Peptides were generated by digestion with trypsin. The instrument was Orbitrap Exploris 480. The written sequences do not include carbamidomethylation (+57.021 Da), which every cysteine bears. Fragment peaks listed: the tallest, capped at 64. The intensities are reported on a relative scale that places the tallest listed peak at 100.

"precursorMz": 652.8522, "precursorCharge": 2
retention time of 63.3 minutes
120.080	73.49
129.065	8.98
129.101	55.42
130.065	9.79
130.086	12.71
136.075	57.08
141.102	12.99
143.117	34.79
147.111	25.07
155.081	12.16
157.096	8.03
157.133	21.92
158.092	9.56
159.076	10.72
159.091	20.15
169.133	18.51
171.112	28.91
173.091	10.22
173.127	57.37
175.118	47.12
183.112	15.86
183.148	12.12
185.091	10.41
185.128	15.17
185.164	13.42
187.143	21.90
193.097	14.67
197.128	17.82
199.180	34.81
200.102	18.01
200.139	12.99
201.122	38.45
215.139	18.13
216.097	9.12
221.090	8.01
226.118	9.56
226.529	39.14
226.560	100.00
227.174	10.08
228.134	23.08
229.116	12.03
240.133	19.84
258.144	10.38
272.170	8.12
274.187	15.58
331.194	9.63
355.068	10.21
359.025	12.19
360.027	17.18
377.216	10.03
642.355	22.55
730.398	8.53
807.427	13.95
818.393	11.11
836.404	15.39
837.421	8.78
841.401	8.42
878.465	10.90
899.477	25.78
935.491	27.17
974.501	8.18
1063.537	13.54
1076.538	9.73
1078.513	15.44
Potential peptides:
1. GLAGAGATFADVVR | 99%
Modifications: none
Molecular formula: C57H93N17O18
Theoretical neutral mass: 1303.6884 Da
Precursor error: +1.1 ppm
Explained intensity: 22%
Backbone bonds with an ion: 7 of 13
Peak assignments: 175.12 = y1+, 274.19 = y2+, 807.43 = y7+, 878.47 = y8+, 935.49 = y9+, 1063.54 = y11+, 171.11 = b2+, 158.09 = y1-NH3+, 143.12 = a2+, 200.10 = internal-AGA, 120.08 = imm(F)